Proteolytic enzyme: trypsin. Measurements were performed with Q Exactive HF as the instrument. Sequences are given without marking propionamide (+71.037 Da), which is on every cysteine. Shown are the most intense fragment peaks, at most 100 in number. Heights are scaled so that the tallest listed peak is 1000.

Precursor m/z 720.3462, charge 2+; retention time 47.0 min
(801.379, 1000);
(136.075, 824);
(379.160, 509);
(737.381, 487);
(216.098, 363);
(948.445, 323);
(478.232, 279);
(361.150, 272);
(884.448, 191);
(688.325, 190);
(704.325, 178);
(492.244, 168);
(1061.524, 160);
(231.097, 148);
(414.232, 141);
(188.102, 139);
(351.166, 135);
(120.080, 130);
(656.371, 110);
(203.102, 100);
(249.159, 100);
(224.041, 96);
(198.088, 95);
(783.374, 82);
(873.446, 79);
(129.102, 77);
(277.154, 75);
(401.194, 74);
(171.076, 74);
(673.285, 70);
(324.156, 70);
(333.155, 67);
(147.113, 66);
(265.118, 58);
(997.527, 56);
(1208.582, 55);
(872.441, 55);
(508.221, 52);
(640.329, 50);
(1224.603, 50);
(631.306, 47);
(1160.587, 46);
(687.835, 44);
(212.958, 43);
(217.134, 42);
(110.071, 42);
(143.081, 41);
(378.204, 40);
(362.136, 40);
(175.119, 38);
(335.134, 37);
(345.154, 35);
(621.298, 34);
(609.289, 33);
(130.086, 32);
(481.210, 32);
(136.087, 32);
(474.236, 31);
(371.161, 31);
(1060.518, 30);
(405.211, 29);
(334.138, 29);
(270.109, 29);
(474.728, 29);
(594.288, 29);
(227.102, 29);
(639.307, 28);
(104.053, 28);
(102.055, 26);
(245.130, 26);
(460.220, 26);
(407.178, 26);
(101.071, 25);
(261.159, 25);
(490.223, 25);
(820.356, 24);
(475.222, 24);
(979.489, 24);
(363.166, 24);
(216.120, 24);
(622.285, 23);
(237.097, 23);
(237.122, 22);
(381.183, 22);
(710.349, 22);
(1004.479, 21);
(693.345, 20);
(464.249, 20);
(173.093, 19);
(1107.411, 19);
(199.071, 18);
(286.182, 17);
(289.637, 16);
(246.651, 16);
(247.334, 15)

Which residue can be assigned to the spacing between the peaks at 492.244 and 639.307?
They sit 147.063 apart, and that matches phenylalanine (F) (residue mass 147.068).

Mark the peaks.
102.055 [imm(E)] | 104.053 [imm(M)] | 120.080 [imm(F)] | 129.102 [y1-H2O] | 130.086 [y1-NH3] | 136.075 [imm(Y)] | 147.113 [y1] | 188.102 [a2] | 198.088 [b2-H2O] | 199.071 [b2-NH3] | 216.098 [b2] | 217.134 [internal FP-CO] | 227.102 [internal PE] | 237.122 [internal TY-CO] | 245.130 [internal FP] | 249.159 [internal YI-CO] | 261.159 [internal IF] | 265.118 [internal TY] | 277.154 [internal YI] | 324.156 [internal PPE] | 351.166 [a3] | 361.150 [b3-H2O] | 362.136 [b3-NH3] | 363.166 [y3-H2O] | 378.204 [internal TYI] | 379.160 [b3] | 381.183 [y3] | 401.194 [y7(2+)] | 414.232 [y4-CH4SO] | 460.220 [y4-H2O] | 464.249 [a4] | 474.236 [b4-H2O] | 474.728 [y8(2+)] | 475.222 [b4-NH3] | 478.232 [y4] | 492.244 [b4] | 621.298 [b5-H2O] | 622.285 [b5-NH3] | 639.307 [b5] | 640.329 [y6-CH4SO] | 704.325 [y6] | 737.381 [y7-CH4SO] | 783.374 [y7-H2O] | 801.379 [y7] | 884.448 [y8-CH4SO] | 948.445 [y8] | 997.527 [y9-CH4SO] | 1061.524 [y9] | 1224.603 [y10]

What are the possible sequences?
* NTYIFPPEPSM(ox)K (confidence 99%)

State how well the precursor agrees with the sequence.
Error in ppm: -1.7 (calculated m/z 720.3474).